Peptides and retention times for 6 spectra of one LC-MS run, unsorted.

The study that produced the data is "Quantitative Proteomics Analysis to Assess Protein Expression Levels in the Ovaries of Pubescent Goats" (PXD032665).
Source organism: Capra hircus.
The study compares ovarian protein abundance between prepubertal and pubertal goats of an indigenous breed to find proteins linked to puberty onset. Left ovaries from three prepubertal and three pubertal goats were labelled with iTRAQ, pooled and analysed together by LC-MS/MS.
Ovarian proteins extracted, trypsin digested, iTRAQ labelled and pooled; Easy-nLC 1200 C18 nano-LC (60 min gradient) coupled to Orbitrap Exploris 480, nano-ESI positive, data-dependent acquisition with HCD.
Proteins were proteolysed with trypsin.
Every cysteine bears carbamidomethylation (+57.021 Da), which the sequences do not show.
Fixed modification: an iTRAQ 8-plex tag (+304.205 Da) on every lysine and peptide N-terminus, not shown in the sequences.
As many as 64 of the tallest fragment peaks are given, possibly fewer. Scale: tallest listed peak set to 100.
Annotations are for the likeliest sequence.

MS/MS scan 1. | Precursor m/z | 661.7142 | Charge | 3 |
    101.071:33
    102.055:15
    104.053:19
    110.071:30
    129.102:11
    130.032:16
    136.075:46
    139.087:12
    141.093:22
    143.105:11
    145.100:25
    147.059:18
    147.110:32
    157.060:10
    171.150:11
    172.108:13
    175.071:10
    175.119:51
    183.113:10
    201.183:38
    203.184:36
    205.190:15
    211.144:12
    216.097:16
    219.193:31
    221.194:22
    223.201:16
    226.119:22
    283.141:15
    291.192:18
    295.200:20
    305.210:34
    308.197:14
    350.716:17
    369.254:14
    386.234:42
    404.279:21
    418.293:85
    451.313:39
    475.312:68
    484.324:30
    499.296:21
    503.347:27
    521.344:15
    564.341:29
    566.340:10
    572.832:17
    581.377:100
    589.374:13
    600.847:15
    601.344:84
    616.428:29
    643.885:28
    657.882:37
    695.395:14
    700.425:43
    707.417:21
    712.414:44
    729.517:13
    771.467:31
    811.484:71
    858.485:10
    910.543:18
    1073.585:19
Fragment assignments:
ion	m/z
y5	581.377
b1	418.293
y7	811.484
b2	475.312
y1	175.119
y6	712.414
b4	700.425
cleaved tag	305.210
imm. Q	101.071
b5	771.467
y4	484.324
y5-NH3	564.341
b8	1073.585
imm. M	104.053
y5++	291.192
y8	910.543
int. GPQ	283.141
y6-NH3	695.395
int. PPL	308.197
b6	858.485
Ranked matches:
* LGPQASSQVVMPPLVR, high
Recorded at 49.2 min

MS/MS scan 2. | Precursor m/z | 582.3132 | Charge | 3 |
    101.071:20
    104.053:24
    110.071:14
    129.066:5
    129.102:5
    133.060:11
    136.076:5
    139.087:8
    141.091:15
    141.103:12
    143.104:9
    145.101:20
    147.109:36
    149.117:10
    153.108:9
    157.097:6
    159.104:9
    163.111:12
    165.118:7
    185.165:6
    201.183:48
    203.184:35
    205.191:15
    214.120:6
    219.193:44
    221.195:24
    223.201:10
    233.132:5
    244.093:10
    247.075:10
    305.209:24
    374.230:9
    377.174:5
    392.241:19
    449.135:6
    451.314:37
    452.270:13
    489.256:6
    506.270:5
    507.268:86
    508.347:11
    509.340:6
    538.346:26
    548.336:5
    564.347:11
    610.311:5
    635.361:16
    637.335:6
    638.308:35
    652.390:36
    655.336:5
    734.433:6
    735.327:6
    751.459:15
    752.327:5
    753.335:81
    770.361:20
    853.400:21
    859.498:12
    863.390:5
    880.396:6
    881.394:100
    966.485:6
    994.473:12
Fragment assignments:
ion	m/z
b5	881.394
b2	507.268
b4	753.335
y1	451.314
y3	652.390
b3	638.308
y2	538.346
cleaved tag	305.209
imm. M	104.053
a5	853.400
imm. Q	101.071
b1	392.241
y3-NH3	635.361
y4	751.459
b6	994.473
int. DQ	244.093
int. DM	247.075
b2-H2O	489.256
a6	966.485
b4-H2O	735.327
y4-NH3	734.433
a3	610.311
b5-H2O	863.390
Ranked matches:
* SDMDQIVNSK, high
Recorded at 33.9 min

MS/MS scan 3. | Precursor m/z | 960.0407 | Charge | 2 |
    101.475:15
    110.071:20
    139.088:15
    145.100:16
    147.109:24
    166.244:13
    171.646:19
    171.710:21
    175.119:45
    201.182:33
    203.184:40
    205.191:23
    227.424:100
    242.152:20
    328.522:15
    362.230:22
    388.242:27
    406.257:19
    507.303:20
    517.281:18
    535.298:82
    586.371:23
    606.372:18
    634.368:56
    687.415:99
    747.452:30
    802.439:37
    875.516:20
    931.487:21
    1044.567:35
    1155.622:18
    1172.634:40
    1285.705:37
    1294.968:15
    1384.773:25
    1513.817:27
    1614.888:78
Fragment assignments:
ion	m/z
y6	687.415
b2	535.298
b3	634.368
y1	175.119
y10	1172.634
y11	1285.705
y7	802.439
y9	1044.567
b4	747.452
y13	1513.817
y12	1384.773
y5	586.371
y8	931.487
int. IQ	242.152
a2	507.303
b5	875.516
b1	406.257
a3	606.372
Ranked matches:
* TEVIQLEDTLAQVR, high
Recorded at 55.2 min

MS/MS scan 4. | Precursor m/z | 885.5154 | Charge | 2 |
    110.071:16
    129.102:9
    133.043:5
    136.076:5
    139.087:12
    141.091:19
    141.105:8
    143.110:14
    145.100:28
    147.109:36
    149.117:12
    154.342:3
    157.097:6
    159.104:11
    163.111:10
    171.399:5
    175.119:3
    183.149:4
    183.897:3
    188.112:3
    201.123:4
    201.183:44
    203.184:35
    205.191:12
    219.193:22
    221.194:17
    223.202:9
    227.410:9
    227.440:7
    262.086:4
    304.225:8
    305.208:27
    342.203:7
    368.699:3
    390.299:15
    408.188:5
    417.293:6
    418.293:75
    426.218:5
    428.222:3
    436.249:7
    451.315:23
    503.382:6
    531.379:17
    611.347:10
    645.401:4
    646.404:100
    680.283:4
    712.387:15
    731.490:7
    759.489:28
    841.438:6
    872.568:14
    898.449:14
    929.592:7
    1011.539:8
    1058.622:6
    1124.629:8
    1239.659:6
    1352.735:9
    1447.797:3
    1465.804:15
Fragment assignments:
ion	m/z
b3	646.404
b1	418.293
b4	759.489
y1	451.315
b2	531.379
y3	712.387
a1	390.299
y5	898.449
b5	872.568
y2	611.347
y9	1352.735
y7	1124.629
y6	1011.539
b6	929.592
a4	731.490
int. LDI	342.203
y8	1239.659
a2	503.382
y4	841.438
b7	1058.622
imm. C(cam)	133.043
int. TC	262.086
Ranked matches:
* ILDILGETCK, high
Recorded at 56.3 min

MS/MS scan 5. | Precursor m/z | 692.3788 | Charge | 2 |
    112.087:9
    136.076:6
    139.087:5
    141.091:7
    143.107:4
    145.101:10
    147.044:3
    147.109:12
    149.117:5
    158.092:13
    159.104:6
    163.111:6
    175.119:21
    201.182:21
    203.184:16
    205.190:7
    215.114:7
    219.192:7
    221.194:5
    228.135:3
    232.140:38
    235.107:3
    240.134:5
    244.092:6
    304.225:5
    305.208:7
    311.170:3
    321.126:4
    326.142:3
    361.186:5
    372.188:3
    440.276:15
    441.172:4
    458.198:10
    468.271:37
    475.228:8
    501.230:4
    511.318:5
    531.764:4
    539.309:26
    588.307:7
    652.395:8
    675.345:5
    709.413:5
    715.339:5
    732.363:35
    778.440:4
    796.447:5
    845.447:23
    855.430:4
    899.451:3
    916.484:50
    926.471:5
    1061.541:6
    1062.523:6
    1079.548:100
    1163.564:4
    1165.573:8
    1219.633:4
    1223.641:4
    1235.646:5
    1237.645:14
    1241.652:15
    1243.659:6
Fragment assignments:
ion	m/z
y9	916.484
y2	232.140
b1	468.271
y7	732.363
b2	539.309
y8	845.447
y1	175.119
a1	440.276
y1-NH3	158.092
y4-NH3	458.198
imm. R-NH3	112.087
y4	475.228
b3	652.395
y5	588.307
y2-NH3	215.114
int. NE	244.092
imm. Y	136.076
y7-NH3	715.339
y6	675.345
b4	709.413
b5	796.447
y3	361.186
a2	511.318
b5-H2O	778.440
int. LN	228.135
y9-NH3	899.451
int. GSLN	372.188
Ranked matches:
* YAIGSLNEGR, high
Recorded at 34.9 min

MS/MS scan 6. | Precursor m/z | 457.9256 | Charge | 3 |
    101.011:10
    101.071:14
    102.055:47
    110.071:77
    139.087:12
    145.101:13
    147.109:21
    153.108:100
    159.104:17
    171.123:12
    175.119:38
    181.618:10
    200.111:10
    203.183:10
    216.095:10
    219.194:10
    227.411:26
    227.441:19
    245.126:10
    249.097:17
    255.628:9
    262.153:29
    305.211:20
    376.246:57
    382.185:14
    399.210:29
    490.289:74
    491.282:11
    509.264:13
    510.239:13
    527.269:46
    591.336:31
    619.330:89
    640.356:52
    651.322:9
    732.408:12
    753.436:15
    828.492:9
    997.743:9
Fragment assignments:
ion	m/z
b3	619.330
imm. H	110.071
b2	490.289
b1	376.246
y5	640.356
imm. E	102.055
y4	527.269
y1	175.119
a3	591.336
y2	262.153
y3	399.210
cleaved tag	305.211
y6	753.436
imm. Q	101.071
y3-NH3	382.185
y4-H2O	509.264
y4-NH3	510.239
b4	732.408
y3++	200.111
y2-NH3	245.126
b5-NH3	828.492
y4-NH3++	255.628
Ranked matches:
* ANELLQHSR, high
Recorded at 28.9 min